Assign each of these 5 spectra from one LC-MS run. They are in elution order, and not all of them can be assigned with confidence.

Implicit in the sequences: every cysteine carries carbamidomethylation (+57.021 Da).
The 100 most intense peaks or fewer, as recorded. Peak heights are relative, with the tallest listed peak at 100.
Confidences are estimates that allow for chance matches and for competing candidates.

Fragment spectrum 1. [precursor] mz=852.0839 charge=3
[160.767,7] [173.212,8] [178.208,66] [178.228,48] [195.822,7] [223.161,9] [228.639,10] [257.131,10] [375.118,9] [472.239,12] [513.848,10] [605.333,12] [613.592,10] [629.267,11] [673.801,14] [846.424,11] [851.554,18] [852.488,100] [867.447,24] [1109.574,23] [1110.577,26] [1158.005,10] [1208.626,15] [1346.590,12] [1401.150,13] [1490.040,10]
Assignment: KLDDAIEDCTNAVK[+114.0429]LDDTYIK
ID confidence: about even, 60%
Interpreted peaks: b4 (472.239), b11-H2O++ (629.267), b12++ (673.801), precursor-NH3+++ (846.424), y7 (867.447), y8 (1109.574), y8 isotope (1110.577), b12 (1346.590)

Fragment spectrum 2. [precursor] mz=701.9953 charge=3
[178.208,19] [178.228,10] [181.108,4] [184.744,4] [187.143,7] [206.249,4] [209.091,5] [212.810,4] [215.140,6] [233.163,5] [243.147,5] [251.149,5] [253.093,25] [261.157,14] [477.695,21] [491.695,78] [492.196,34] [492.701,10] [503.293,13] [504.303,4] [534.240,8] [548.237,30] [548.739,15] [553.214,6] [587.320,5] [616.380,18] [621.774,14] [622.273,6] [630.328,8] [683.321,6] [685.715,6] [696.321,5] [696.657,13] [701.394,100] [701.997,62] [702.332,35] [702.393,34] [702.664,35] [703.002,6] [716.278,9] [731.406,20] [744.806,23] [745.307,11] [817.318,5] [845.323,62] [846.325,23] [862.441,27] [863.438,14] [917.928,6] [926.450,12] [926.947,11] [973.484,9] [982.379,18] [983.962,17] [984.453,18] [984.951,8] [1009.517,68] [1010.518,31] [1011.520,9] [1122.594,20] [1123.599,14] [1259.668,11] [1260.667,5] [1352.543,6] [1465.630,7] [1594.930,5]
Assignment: HDWNYEHLFMDIK[+114.0429]NK
ID confidence: more likely than not, 80%
Other possibilities: HDWNYEHLFMDIKNK[+114.0429] [less likely, 15%]
The doubt is over which residue is modified.
Interpreted peaks for the leading candidate: y2-H2O (243.147), internal-HL (251.149), b2 (253.093), y2 (261.157), b7++ (491.695), b7++ isotope (492.196), b7++ 2nd isotope (492.701), y3 (503.293), b8++ (548.237), b8++ isotope (548.739), b4 (553.214), y4 (616.380), b9++ (621.774), b9++ isotope (622.273), y9++ (630.328), precursor-NH3+++ (696.321), precursor+++ (701.997), precursor+++ isotope (702.332), precursor+++ 2nd isotope (702.664), precursor+++ 3rd isotope (703.002), b5 (716.278), y5 (731.406), b11++ (744.806), b11++ isotope (745.307), b6 (845.323), b6 isotope (846.325), y6 (862.441), y6 isotope (863.438), y13-NH3++ (917.928), y13++ (926.450), y13++ isotope (926.947), b7 (982.379), y14++ (983.962), y7 (1009.517), y7 isotope (1010.518), y7 2nd isotope (1011.520), y8 (1122.594), y8 isotope (1123.599), y9 (1259.668), y9 isotope (1260.667)

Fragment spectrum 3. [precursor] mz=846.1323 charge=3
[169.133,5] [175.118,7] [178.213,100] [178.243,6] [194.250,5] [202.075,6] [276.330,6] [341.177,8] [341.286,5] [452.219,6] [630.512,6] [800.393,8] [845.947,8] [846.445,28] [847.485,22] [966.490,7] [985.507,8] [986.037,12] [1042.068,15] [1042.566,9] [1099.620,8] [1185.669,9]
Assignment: SGPVILADEIK[+114.0429]NPAMEKLELVR
ID confidence: about even, 40%
Other possibilities: SGPVILADEIKNPAMEK[+114.0429]LELVR [less likely, 15%]
The doubt is over which residue is modified.
Interpreted peaks for the leading candidate: y1 (175.118), b4 (341.177), y16++ (985.507), y17++ (1042.068), y17++ isotope (1042.566), y10 (1185.669)

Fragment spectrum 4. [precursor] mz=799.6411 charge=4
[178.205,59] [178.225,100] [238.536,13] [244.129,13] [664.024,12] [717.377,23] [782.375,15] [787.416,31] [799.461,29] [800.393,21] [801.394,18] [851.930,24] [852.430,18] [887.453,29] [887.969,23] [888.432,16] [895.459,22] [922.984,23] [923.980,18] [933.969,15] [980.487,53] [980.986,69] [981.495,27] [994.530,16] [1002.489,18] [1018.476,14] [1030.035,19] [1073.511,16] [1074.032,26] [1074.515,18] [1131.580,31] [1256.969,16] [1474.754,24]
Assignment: LSK[+114.0429]ENNSYSVDAAEVTELHVISYEVER
ID confidence: highly likely, 90%
Interpreted peaks: y6 (782.375), y13++ (787.416), y14++ (851.930), y14++ isotope (852.430), y15++ (887.453), y7 (895.459), y16++ (922.984), y17++ (980.487), y17++ isotope (980.986), y17++ 2nd isotope (981.495), y8 (994.530), y18++ (1030.035), y9 (1131.580), y12 (1474.754)

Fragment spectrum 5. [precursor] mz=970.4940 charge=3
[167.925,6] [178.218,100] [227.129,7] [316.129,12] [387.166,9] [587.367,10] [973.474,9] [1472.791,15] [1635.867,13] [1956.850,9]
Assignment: WEAYLGLLQAEYTEGDALDALGLK[+114.0429]R
ID confidence: about even, 60%
Interpreted peaks: b2 (316.129), b3 (387.166), y4 (587.367), y17-H2O++ (973.474), y13 (1472.791)

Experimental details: Sample from Homo sapiens. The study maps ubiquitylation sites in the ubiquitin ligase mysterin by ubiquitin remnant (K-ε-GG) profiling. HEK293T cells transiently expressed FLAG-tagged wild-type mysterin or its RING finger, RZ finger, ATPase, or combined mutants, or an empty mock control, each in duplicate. Experimental condition: strain: HEK293T; material: cells; genotype: mysterin wild type overexpression; extract: K-ε-GG ubiquitin remnant peptide enrichment. Protein cleavage by trypsin. Precursors were fragmented using HCD; instrument: Orbitrap Fusion Lumos.